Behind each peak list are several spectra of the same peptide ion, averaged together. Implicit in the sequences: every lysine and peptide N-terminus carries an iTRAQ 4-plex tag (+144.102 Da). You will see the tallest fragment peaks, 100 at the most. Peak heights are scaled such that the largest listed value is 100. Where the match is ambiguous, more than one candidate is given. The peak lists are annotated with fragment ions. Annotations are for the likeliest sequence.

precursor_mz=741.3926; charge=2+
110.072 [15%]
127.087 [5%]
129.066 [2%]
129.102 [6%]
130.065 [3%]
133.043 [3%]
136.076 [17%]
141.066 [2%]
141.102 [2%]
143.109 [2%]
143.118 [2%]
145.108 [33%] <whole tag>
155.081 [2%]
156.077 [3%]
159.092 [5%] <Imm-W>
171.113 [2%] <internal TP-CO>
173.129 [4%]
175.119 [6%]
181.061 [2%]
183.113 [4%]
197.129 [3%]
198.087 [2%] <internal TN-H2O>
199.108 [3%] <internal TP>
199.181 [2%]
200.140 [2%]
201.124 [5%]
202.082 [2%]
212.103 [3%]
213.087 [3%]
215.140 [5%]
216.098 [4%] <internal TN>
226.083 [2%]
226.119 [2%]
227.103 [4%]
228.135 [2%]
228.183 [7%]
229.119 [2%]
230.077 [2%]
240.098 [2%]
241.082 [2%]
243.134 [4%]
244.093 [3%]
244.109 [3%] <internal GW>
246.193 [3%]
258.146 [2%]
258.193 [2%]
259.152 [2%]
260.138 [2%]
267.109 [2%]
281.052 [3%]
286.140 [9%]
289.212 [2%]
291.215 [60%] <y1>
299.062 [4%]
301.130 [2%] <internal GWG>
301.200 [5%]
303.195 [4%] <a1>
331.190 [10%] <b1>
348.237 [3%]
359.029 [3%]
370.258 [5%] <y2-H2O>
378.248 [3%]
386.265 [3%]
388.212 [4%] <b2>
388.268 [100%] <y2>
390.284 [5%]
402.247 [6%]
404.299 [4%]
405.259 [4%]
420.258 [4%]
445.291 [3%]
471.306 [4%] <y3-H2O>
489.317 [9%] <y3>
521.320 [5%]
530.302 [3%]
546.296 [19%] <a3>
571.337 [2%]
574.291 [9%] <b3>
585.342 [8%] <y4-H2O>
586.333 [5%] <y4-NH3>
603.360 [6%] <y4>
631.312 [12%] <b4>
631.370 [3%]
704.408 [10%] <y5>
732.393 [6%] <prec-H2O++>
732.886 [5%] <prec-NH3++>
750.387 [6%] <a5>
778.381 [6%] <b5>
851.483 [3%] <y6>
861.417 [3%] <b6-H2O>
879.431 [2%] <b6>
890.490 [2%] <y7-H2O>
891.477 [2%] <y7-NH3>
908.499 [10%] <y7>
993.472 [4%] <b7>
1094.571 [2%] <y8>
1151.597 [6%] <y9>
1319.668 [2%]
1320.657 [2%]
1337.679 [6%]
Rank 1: WGWGFTNTPK, probability 99%
Molecular formula: C66[13C]6H100N16[15N]2O16 | Theoretical neutral mass: 1480.7707 Da | Share of listed intensity explained: 62% | Backbone bonds with an ion: 9 of 9 | Stretches of unproven order: none

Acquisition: The sample originates from Plasmodium falciparum. These are HCD spectra.